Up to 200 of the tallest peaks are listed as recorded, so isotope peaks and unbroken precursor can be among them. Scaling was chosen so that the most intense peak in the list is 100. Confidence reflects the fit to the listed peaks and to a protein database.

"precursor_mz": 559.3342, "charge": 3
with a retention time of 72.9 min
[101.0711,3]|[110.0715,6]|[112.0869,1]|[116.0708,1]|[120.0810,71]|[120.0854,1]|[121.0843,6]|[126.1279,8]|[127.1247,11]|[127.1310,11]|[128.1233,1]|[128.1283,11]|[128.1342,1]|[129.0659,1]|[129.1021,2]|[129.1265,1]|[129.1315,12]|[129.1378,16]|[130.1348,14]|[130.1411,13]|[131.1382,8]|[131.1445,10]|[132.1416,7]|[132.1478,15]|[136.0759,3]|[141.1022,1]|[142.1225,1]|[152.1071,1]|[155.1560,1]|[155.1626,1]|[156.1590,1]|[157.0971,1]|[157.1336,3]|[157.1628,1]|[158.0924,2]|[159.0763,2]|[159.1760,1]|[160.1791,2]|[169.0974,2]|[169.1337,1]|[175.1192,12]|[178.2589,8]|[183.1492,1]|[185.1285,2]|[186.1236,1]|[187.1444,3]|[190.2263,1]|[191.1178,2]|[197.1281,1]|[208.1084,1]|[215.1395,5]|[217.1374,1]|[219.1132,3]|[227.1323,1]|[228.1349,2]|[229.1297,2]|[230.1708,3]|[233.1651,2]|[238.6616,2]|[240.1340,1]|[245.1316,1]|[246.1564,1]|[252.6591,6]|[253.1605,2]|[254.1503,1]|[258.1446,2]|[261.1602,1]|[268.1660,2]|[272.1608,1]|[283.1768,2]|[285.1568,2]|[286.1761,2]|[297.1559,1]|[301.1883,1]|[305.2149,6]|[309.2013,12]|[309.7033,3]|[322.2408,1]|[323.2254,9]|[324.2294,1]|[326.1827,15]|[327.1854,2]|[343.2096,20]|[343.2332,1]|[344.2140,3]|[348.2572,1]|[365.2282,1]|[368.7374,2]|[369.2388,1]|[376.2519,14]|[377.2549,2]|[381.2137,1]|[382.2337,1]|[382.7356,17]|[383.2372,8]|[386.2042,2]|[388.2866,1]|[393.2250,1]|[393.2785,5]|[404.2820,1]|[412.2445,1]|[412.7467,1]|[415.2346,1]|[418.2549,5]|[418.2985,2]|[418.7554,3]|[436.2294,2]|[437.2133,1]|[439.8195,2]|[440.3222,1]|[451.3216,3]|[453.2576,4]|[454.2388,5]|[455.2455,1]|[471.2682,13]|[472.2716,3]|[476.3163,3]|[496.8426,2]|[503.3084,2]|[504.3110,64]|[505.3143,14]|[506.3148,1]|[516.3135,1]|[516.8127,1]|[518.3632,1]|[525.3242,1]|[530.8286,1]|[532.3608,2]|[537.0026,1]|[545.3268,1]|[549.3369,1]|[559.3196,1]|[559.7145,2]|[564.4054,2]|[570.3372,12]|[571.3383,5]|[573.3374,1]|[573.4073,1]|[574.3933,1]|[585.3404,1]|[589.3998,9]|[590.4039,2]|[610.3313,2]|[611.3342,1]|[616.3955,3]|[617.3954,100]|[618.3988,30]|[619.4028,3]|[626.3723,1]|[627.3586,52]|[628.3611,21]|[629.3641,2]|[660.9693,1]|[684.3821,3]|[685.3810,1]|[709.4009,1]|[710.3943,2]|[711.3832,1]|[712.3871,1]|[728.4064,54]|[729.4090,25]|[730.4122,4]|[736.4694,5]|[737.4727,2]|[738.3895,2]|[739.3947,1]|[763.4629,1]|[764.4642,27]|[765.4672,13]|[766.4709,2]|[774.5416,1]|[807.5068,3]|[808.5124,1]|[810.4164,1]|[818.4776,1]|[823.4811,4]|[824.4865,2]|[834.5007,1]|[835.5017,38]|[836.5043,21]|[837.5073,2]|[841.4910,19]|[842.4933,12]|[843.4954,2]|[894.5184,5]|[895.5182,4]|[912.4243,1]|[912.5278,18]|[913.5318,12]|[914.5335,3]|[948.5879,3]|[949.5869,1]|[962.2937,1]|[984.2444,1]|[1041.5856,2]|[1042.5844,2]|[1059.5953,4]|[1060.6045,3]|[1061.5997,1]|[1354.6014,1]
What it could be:
#1 [+304.2071]-AQLFALTGVQPAR [0.99]
Molecular formula: C70[13C]7H127N19[15N]2O20; Theoretical neutral mass: 1674.9742 Da; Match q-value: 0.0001; From protein: Ubiquitin carboxyl-terminal hydrolase 14 (Usp14, Q9JMA1); Location: 31-43; Species: Mus musculus; Observed mass: 1674.981 Da
Peak annotations: immonium Q at 101.0711; immonium R-17 at 112.0869; immonium F at 120.0810; immonium F isotope at 121.0843; reporter ion at 126.1279; reporter ion at 127.1247; reporter ion at 127.1310; reporter ion at 128.1233; reporter ion at 128.1283; reporter ion at 128.1342; int GV-28 at 129.1021; reporter ion at 129.1265; reporter ion at 129.1315; reporter ion at 129.1378; reporter ion at 130.1348; reporter ion at 130.1411; reporter ion at 131.1382; reporter ion at 131.1445; reporter ion at 132.1416; reporter ion at 132.1478; int PA-28 at 141.1022; int GV at 157.0971; int AL-28 at 157.1336; y1-17 at 158.0924; int TG at 159.0763; int PA at 169.0974; y1 at 175.1192; int AL at 185.1285; int LT-28 at 187.1444; int FA-28 at 191.1178; int LT-18 at 197.1281; int LT at 215.1395; int FA at 219.1132; int VQ at 228.1349; y2-17 at 229.1297; int LF-28 at 233.1651; int TGV-18 at 240.1340; y2 at 246.1564; int LTG-18 at 254.1503; int TGV at 258.1446; int LF at 261.1602; int ALT-18 at 268.1660; int LTG at 272.1608; int GVQ at 285.1568; int ALT at 286.1761; int QPA at 297.1559; cleaved tag at 305.2149; y3-17 at 326.1827; y3-17 isotope at 327.1854; y3 at 343.2096; y3 isotope at 344.2140; a1 at 348.2572; b1 at 376.2519; b1 isotope at 377.2549; int TGVQ at 386.2042; y8-18^2 at 412.2445; y8-18^2 isotope at 412.7467; y4-18 at 453.2576; y4-17 at 454.2388; y4-17 isotope at 455.2455; y4 at 471.2682; y4 isotope at 472.2716; a2 at 476.3163; b2 at 504.3110; b2 isotope at 505.3143; b2 2nd isotope at 506.3148; y5 at 570.3372; y5 isotope at 571.3383; a3 at 589.3998; a3 isotope at 590.4039; y6-17 at 610.3313; y6-17 isotope at 611.3342; b3 at 617.3954; b3 isotope at 618.3988; b3 2nd isotope at 619.4028; y6 at 627.3586; y6 isotope at 628.3611; y6 2nd isotope at 629.3641; y7-18 at 710.3943; y7-17 at 711.3832; y7-17 isotope at 712.3871; y7 at 728.4064; y7 isotope at 729.4090; y7 2nd isotope at 730.4122; a4 at 736.4694; a4 isotope at 737.4727; b4 at 764.4642; b4 isotope at 765.4672; b4 2nd isotope at 766.4709; a5 at 807.5068; a5 isotope at 808.5124; b5-17 at 818.4776; y8-18 at 823.4811; y8-18 isotope at 824.4865; b5 at 835.5017; b5 isotope at 836.5043; b5 2nd isotope at 837.5073; y8 at 841.4910; y8 isotope at 842.4933; y8 2nd isotope at 843.4954; y9-18 at 894.5184; y9-18 isotope at 895.5182; y9 at 912.5278; y9 isotope at 913.5318; y9 2nd isotope at 914.5335; b6 at 948.5879; b6 isotope at 949.5869; y10-18 at 1041.5856; y10-18 isotope at 1042.5844; y10 at 1059.5953; y10 isotope at 1060.6045; y10 2nd isotope at 1061.5997

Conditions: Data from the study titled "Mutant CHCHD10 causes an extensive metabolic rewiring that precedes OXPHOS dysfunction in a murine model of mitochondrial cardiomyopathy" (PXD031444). Taxon: Mus musculus. Recorded for this sample: material: heart. The protein sample was treated with trypsin for digestion. Mass spectrometer Orbitrap Fusion Lumos, fragmentation HCD.